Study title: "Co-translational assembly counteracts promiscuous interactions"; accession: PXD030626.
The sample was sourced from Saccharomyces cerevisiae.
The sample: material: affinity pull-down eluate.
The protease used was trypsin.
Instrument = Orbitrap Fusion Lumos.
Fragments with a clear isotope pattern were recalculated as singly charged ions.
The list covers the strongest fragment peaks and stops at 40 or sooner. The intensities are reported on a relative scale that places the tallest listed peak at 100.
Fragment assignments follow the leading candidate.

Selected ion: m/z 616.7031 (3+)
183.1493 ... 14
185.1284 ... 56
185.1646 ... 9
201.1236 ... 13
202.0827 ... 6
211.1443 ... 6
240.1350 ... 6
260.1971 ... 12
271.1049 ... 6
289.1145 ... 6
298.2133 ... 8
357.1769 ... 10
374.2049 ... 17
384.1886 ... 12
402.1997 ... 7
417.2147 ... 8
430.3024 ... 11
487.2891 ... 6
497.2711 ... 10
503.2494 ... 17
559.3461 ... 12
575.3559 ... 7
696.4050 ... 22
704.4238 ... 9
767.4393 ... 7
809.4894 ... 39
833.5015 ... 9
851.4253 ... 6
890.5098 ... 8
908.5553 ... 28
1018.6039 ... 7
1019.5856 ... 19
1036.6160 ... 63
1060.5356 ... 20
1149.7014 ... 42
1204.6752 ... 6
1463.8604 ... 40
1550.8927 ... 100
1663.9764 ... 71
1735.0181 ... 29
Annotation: 1550.8927 y15+; 1663.9764 y16+; 1036.6160 y9+; 185.1284 b2+; 1149.7014 y10+; 1463.8604 y14+; 809.4894 y7+; 1735.0181 y17+; 908.5553 y8+; 696.4050 y6+; 1019.5856 y9-NH3+; 201.1236 int. LS; 559.3461 y5+; 260.1971 y2+; 430.3024 y4+; 298.2133 b3+; 1018.6039 y9-H2O+; 575.3559 y10++; 767.4393 y15-NH3++; 289.1145 int. SGGS; 202.0827 int. SGG
Proposed sequence: IALSGGSLIQVLHEGLLK
Match confidence: secure
Molecular formula: C84H146N22O24; Bond coverage: 12 of 17; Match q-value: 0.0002; Protein's organism: Saccharomyces cerevisiae; Neutral mass: 1847.087 Da; Order taken from the database: G5-L8, G15-L16, L17-K18